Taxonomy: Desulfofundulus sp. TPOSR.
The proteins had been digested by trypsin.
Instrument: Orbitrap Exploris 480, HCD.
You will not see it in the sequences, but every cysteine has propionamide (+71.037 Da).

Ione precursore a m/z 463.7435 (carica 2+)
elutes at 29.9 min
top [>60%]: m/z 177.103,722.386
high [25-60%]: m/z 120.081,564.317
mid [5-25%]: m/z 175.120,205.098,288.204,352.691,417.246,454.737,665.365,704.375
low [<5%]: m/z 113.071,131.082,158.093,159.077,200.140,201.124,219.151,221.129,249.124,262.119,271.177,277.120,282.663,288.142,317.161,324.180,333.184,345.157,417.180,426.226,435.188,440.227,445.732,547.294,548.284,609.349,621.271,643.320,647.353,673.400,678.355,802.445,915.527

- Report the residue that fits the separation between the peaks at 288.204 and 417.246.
  The gap is 129.042, which matches glutamate (E), residue mass 129.043.

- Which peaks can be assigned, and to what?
  imm. F at 120.081, GT-CO internal at 131.082, y1-NH3 at 158.093, GT internal at 159.077, y1 at 175.120, a2 at 177.103, b2 at 205.098, TF-CO internal at 221.129, TF internal at 249.124, b3 at 262.119, y2-NH3 at 271.177, FE internal at 277.120, y4++ at 282.663, y2 at 288.204, y5-H2O++ at 324.180, y5++ at 333.184, b4-H2O at 345.157, y6-H2O++ at 352.691, y3 at 417.246, y7-H2O++ at 426.226, GTFE internal at 435.188, prec-H2O++ at 454.737, y4-NH3 at 547.294, y4 at 564.317, b6-H2O at 621.271, y5-H2O at 647.353, y5 at 665.365, y6-H2O at 704.375, y6 at 722.386

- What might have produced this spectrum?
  {"GFGTFEIR": 0.99}

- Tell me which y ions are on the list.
  y1, y2, y3, y4, y5 and y6.